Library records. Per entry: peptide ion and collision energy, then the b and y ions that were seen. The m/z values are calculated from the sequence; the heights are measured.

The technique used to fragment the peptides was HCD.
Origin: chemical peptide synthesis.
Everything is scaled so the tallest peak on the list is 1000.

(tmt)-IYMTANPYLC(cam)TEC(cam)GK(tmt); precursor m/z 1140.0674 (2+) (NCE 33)
343.254 ... 690 "b1"
376.276 ... 180 "y1"
433.297 ... 240 "y2"
506.318 ... 650 "b2"
593.328 ... 400 "y3"
637.358 ... 500 "b3"
678.828 ... 50 "y9++"
722.370 ... 190 "y4"
738.406 ... 560 "b4"
809.443 ... 600 "b5"
823.418 ... 260 "y5"
923.486 ... 1000 "b6"
983.449 ... 480 "y6"
1020.539 ... 50 "b7"
1096.533 ... 290 "y7"
1183.602 ... 130 "b8"
1259.596 ... 80 "y8"
1296.686 ... 110 "b9"
1356.649 ... 740 "y9"
1470.692 ... 150 "y10"
1541.729 ... 100 "y11"
1642.777 ... 80 "y12"
1936.880 ... 30 "y14"

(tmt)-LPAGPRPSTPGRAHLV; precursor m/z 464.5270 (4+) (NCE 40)
118.086 ... 120 "y1"
231.170 ... 190 "y2"
343.254 ... 1000 "b1"
368.229 ... 20 "y3"
375.224 ... 20 "y7++"
411.263 ... 300 "b6++"
439.266 ... 30 "y4"
440.307 ... 30 "b2"
472.947 ... 850 "b12+++"
496.626 ... 180 "b13+++"
503.306 ... 210 "b8++"
511.344 ... 180 "b3"
542.313 ... 780 "b14+++"
553.830 ... 240 "b9++"
568.366 ... 270 "b4"
580.007 ... 30 "b15+++"
630.867 ... 130 "b11++"
652.389 ... 50 "y6"
708.397 ... 50 "y14++"
744.436 ... 170 "b13++"
749.442 ... 120 "y7"
756.923 ... 40 "y15++"
937.521 ... 30 "y9"
1034.574 ... 30 "y10"

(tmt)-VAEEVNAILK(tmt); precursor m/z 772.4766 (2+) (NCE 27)
329.239 ... 770 "b1"
376.276 ... 1000 "y1"
400.276 ... 250 "b2"
489.360 ... 560 "y2"
529.318 ... 340 "b3"
602.444 ... 240 "y3"
658.361 ... 490 "b4"
673.481 ... 220 "y4"
757.429 ... 420 "b5"
787.524 ... 420 "y5"
871.472 ... 190 "b6"
886.592 ... 220 "y6"
942.509 ... 320 "b7"
1015.635 ... 210 "y7"
1055.593 ... 360 "b8"
1144.677 ... 150 "y8"
1168.677 ... 270 "b9"
1215.715 ... 420 "y9"

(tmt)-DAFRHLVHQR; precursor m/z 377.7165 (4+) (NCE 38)
175.119 ... 930 "y1"
220.622 ... 340 "y3++"
270.156 ... 40 "y4++"
303.178 ... 720 "y2"
345.197 ... 360 "b1"
360.206 ... 1000 "b4++"
395.228 ... 30 "y6++"
416.234 ... 240 "b2"
428.735 ... 560 "b5++"
440.236 ... 700 "y3"
485.277 ... 340 "b6++"
534.811 ... 70 "b7++"
539.305 ... 160 "y4"
546.812 ... 50 "y8++"
563.303 ... 170 "b3"
582.331 ... 40 "y9++"
652.389 ... 50 "y5"
719.404 ... 190 "b4"

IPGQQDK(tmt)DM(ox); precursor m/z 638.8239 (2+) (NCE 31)
166.053 ... 20 "y1"
211.144 ... 30 "b2"
533.755 ... 30 "y7++"
556.301 ... 70 "b8++"
582.282 ... 570 "y8++"
638.338 ... 30 "y3"
639.310 ... 1000 "b6"
753.365 ... 40 "y4"
881.424 ... 30 "y5"
1066.504 ... 70 "y7"

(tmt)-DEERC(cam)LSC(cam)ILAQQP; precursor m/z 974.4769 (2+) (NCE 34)
116.071 ... 180 "y1"
244.129 ... 60 "y2"
345.197 ... 160 "b1"
372.188 ... 20 "y3"
474.240 ... 80 "b2"
560.269 ... 40 "b7++"
603.282 ... 50 "b3"
640.284 ... 500 "b8++"
696.826 ... 630 "b9++"
753.368 ... 1000 "b10++"
759.383 ... 30 "b4"
788.887 ... 780 "b11++"
852.916 ... 760 "b12++"
916.945 ... 470 "b13++"
919.414 ... 20 "b5"
1032.498 ... 40 "b6"
1119.530 ... 30 "b7"
1189.570 ... 10 "y10"
1279.561 ... 40 "b8"
1345.672 ... 10 "y11"
1392.645 ... 80 "b9"
1505.729 ... 80 "b10"
1576.766 ... 100 "b11"
1603.757 ... 20 "y13"
1704.825 ... 70 "b12"

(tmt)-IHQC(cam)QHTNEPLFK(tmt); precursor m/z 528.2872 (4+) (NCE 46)
240.660 ... 100 "b2++"
262.176 ... 10 "y2++"
304.690 ... 140 "b3++"
343.254 ... 450 "b1"
345.178 ... 40 "b6+++"
376.276 ... 730 "y1"
378.861 ... 40 "b7+++"
384.705 ... 160 "b4++"
416.875 ... 40 "b8+++"
448.734 ... 160 "b5++"
480.313 ... 440 "b2"
517.264 ... 140 "b6++"
523.344 ... 1000 "y2"
567.787 ... 50 "b7++"
608.372 ... 160 "b3"
624.809 ... 80 "b8++"
636.428 ... 170 "y3"
689.330 ... 20 "b9++"
733.481 ... 70 "y4"
768.402 ... 110 "b4"
896.461 ... 180 "b5"

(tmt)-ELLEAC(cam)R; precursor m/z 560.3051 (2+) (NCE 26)
175.119 ... 450 "y1"
335.150 ... 30 "y2"
359.213 ... 340 "b1"
406.187 ... 840 "y3"
472.297 ... 180 "b2"
535.229 ... 100 "y4"
585.381 ... 260 "b3"
648.313 ... 180 "y5"
714.424 ... 1000 "b4"
761.397 ... 380 "y6"
785.461 ... 490 "b5"
945.491 ... 300 "b6"

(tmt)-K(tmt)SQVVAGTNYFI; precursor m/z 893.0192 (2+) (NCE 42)
132.102 ... 36 "y1"
279.170 ... 196 "y2"
536.350 ... 1000 "b6++"
564.861 ... 929 "b7++"
587.428 ... 339 "b1"
615.385 ... 357 "b8++"
672.406 ... 446 "b9++"
674.460 ... 161 "b2"
802.519 ... 571 "b3"
901.587 ... 446 "b4"
1000.656 ... 268 "b5"
1071.693 ... 143 "b6"
1128.714 ... 89 "b7"
1229.762 ... 18 "b8"
1343.805 ... 89 "b9"